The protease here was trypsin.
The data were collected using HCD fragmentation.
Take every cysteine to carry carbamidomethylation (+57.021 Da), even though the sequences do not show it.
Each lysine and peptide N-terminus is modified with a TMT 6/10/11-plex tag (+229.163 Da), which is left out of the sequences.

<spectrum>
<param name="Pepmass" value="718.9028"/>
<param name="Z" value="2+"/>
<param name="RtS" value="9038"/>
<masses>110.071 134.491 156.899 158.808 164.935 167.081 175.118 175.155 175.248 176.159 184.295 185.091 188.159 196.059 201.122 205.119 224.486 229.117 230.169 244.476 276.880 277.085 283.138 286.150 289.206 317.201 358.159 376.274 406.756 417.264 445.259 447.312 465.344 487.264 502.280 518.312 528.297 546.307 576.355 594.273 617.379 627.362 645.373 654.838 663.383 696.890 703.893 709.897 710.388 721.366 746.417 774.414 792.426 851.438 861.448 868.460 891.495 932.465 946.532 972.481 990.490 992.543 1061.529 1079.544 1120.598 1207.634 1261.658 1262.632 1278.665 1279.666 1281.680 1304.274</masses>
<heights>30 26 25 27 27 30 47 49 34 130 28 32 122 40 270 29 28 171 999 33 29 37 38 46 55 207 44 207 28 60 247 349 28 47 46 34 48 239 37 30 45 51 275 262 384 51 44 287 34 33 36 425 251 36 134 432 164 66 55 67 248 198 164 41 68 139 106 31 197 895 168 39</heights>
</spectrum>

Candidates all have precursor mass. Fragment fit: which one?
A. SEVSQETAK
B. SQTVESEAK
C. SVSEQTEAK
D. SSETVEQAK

B. The b and y ions that match come to 6 for A, 16 for B, 8 for C and 6 for D.

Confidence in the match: 0.99
Assigned peaks: 201.122 is int TV | 229.117 is int VE | 230.169 is cleaved tag | 289.206 is a1+ | 317.201 is b1+ | 376.274 is y1+ | 417.264 is a2+ | 445.259 is b2+ | 447.312 is y2+ | 518.312 is a3+ | 528.297 is b3-H2O+ | 546.307 is b3+ | 576.355 is y3+ | 617.379 is a4+ | 627.362 is b4-H2O+ | 645.373 is b4+ | 663.383 is y4+ | 709.897 is precursor-H2O++ | 710.388 is precursor-NH3++ | 746.417 is a5+ | 774.414 is b5+ | 792.426 is y5+ | 861.448 is b6+ | 891.495 is y6+ | 972.481 is b7-H2O+ | 990.490 is b7+ | 992.543 is y7+ | 1061.529 is b8+ | 1120.598 is y8+